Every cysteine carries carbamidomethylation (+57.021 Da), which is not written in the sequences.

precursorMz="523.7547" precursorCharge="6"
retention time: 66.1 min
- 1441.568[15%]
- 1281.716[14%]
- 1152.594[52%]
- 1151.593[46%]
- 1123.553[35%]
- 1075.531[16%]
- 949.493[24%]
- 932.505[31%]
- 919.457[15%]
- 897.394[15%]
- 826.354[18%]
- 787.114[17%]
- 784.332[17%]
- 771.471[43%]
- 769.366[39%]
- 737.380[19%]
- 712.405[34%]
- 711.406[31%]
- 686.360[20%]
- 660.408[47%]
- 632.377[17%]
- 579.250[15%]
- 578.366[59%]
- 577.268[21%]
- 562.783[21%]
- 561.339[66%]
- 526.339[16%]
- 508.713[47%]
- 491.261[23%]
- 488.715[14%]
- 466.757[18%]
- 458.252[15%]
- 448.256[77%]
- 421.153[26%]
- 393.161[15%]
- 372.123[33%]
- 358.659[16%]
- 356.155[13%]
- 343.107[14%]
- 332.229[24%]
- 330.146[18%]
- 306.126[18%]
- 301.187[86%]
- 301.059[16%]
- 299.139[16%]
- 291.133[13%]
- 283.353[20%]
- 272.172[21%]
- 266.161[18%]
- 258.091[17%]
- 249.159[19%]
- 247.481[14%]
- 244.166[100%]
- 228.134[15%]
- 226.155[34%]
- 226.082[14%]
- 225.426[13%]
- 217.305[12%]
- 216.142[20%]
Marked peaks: 244.166 is y2, 301.187 is y3, 448.256 is y4, 561.339 is y5, 660.408 is y6, 1151.593 is y10, 226.155 is y2-H2O, 421.153 is internal PYC, 579.250 is internal PGSHAE, 1152.594 is y10 iso1
Proposed sequence: TLAPGSHAEHDGQPYCHKPCYAVLFGPK [50%] or LLNAGGHAEHDGRPYCHKPCYAALFGPK isolated at M+1 [5%]
More than one peptide fits the precursor and some of the fragments.
Neutral mass: 3136.485 Da

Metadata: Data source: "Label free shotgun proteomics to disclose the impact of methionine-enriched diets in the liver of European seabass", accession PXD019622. The sample material stems from Dicentrarchus labrax. Sample details: material: liver; time: 85 days of feeding. The protease used was trypsin. Acquisition was done on Q Exactive.